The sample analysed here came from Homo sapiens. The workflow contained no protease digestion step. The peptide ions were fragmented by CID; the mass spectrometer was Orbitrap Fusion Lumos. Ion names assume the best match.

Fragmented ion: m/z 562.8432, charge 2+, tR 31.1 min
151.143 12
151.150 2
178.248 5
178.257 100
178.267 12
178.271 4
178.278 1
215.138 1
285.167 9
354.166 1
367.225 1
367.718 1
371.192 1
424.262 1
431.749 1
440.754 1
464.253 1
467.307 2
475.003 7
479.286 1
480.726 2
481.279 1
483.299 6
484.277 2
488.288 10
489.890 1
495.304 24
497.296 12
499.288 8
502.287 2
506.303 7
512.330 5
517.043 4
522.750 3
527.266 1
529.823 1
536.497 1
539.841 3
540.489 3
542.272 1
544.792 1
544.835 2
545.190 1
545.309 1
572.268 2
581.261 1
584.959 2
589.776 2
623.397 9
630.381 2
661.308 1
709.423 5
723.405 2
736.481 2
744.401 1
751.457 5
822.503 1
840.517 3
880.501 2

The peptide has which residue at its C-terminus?
It is leucine or isoleucine (L/I).

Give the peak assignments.
b2: 285.167
b6-H2O^2: 367.225
b6-NH3^2: 367.718
internal QEL: 371.192
b7-H2O^2: 431.749
b7^2: 440.754
a4: 467.307
y4-H2O: 484.277
b8-H2O^2: 488.288
b4: 495.304
b8^2: 497.296
internal IKQE: 499.288
y4: 502.287
b5: 623.397
y5: 630.381
internal PIKQEL: 709.423
b6: 751.457
y7-H2O: 822.503
y7: 840.517
b7: 880.501

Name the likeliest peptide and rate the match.
RQPIKQELI, near certain

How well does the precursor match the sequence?
The m/z calculates to 562.8429, so the error is +0.4 ppm.

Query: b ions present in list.
b2, b4, b5, b6, b7 and b8.

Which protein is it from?
Zinc finger protein ZIC 5 (ZIC5, Q96T25), residues 365 to 373; the same sequence is also encoded elsewhere (other genes: 2).